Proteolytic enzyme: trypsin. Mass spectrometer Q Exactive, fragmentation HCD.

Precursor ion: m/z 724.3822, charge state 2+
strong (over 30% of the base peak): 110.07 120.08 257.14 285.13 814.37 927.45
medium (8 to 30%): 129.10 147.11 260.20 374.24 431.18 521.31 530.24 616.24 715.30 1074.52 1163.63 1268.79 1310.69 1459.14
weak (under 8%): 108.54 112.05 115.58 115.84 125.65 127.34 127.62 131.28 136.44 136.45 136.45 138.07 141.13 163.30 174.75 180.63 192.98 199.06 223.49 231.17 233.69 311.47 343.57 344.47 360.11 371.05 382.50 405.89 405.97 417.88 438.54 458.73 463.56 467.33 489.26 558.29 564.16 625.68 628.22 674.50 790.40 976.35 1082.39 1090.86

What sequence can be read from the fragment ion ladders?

The precursor has m/z 724.3822 and charge 2+, which gives a neutral mass of 1446.750 Da.

In the y series, reading runs from the C-terminus and begins at water plus a proton (19.018):
y1 147.11: +128.09 = K
y2 260.20: +113.09 = L/I
y3 374.24: +114.04 = N
y4 521.31: +147.07 = F
y(n) 1163.63: +642.32 = residues left unassigned
y(n) 1310.69: +147.06 = F
Step from the last y ion to MH+: 137.07 = H

Reading from the N-terminal end, the b series starts at a proton (1.007):
b2 285.13: +284.12 = a mass that would fit F + H
b(n) 616.24: +331.11 = residues left unassigned
b(n) 715.30: +99.06 = V
b(n) 814.37: +99.07 = V
b(n) 927.45: +113.08 = L/I
b(n) 1074.52: +147.07 = F
Mass difference, last b ion to MH+ minus H2O: 355.23 = residues left unassigned

The steps fix HF[331.11 Da]VVLFNLK, where a mass stands for residues that they leave open. Mass does not tell L from I, so L stands for either.

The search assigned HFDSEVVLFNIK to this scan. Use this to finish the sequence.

The gap of 331.11 is DSE, calculated 331.102.
The peptide's calculated mass is 1446.751 Da.

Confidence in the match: 0.99
Peak identities: imm H at 110.07, imm F at 120.08, y1-H2O at 129.10, y1 at 147.11, a2 at 257.14, y2 at 260.20, b2 at 285.13, y3 at 374.24, internal DSEV at 431.18, y4 at 521.31, b5 at 616.24, b6 at 715.30, b7 at 814.37, b8 at 927.45, b9 at 1074.52, y10 at 1163.63, y11 at 1310.69